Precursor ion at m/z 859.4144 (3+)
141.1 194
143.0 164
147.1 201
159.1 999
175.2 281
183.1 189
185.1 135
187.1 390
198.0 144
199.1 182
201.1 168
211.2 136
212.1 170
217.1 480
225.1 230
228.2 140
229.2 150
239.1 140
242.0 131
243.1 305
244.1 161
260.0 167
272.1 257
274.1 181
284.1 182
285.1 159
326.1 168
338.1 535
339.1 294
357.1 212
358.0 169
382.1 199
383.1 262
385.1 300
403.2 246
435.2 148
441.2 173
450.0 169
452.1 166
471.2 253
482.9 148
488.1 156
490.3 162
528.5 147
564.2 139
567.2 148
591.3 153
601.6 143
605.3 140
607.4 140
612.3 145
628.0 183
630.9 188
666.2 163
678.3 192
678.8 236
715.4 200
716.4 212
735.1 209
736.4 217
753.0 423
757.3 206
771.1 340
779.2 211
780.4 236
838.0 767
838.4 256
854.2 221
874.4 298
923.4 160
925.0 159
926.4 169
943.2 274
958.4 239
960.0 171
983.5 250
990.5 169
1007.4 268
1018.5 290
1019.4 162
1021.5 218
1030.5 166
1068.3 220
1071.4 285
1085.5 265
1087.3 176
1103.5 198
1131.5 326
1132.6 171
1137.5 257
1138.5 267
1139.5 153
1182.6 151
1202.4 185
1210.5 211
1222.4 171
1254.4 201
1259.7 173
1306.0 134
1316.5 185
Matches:
  WNTDNTLGTEIAIED[Carbamidomethyl]QIC[Carbamidomethyl]QGLK - 45%
  [Carbamidomethyl]-WNTDNTLGTEIAIEDQIC[Carbamidomethyl]QGLK - 10%
  something else - 45%
Observed mass: 2575.221 Da
Peak labels under the best match:
147.1	y1
159.1	immonium W
260.0	y2
284.1	b2-NH3
605.3	y5
715.4	b13^2+ or b6-NH3
771.1	b14-H2O^2+
838.0	y14^2+
1018.5	y8
1019.4	y8 isotope
1030.5	y18^2+
1138.5	y20^2+
1316.5	b12

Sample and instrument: The protease used was trypsin. Tandem mass spectra were obtained on Orbitrap Fusion. Low-resolution MS/MS; allow 0.5 m/z on fragment masses.